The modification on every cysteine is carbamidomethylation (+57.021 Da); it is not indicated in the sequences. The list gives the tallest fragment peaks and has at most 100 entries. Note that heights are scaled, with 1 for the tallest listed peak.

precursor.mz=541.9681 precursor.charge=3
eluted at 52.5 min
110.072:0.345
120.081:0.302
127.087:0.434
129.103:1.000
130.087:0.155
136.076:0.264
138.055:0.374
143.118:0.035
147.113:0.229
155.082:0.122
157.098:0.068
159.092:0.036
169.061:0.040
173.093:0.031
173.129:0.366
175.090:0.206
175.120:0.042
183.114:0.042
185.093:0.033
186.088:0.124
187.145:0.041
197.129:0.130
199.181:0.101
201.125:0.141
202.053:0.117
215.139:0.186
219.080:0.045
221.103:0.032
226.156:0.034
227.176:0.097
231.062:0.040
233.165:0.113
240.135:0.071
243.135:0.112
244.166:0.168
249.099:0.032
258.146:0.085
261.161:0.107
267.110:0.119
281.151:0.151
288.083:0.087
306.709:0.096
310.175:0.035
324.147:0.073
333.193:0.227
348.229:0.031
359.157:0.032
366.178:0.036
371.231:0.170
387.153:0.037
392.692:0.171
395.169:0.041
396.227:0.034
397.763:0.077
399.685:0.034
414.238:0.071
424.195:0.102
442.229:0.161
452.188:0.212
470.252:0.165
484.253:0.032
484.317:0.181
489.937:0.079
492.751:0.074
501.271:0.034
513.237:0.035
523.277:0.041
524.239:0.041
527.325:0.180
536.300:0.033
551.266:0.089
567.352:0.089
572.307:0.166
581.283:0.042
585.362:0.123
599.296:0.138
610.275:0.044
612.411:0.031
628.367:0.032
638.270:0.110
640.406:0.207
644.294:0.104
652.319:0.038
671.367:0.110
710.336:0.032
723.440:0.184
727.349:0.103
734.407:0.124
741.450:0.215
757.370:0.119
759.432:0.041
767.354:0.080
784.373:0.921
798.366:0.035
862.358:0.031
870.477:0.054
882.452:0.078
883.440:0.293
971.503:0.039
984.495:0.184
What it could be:
  GVKELLTVGQEHWK [99%]
Calculated mass: 1622.8780 Da | Measured neutral mass: 1622.882 Da
Annotated peaks: Imm-H = 110.072; a2 = 129.103; y1-NH3 = 130.087; y1 = 147.113; b2 = 157.098; Imm-W = 159.092; internal-TV-CO = 173.129; internal-TV-H2O = 183.114; internal-GQ = 186.088; internal-LT-CO = 187.145; internal-LT-H2O = 197.129; internal-LL-CO = 199.181; internal-TV = 201.125; internal-LT = 215.139; internal-LL = 227.176; internal-KE-H2O = 240.135; internal-EL = 243.135; internal-EH-H2O = 249.099; internal-KE = 258.146; internal-EH = 267.110; internal-HW = 324.147; y2 = 333.193; b7(2+) = 371.231; y6(2+) = 392.692; internal-QEH = 395.169; b4-H2O = 396.227; b4 = 414.238; y7(2+) = 442.229; internal-GQEH = 452.188; y3 = 470.252; internal-KELL = 484.317; y12(3+) = 489.937; y8(2+) = 492.751; b5 = 527.325; p-NH3(3+) = 536.300; y4-H2O = 581.283; y4 = 599.296; a6 = 612.411; b6 = 640.406; y5-NH3 = 710.336; b7-H2O = 723.440; y5 = 727.349; y12(2+) = 734.407; b7 = 741.450; y6-NH3 = 767.354; y6 = 784.373; y7 = 883.440; y8 = 984.495

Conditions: Species of origin: Homo sapiens. Method used for fragmentation: HCD.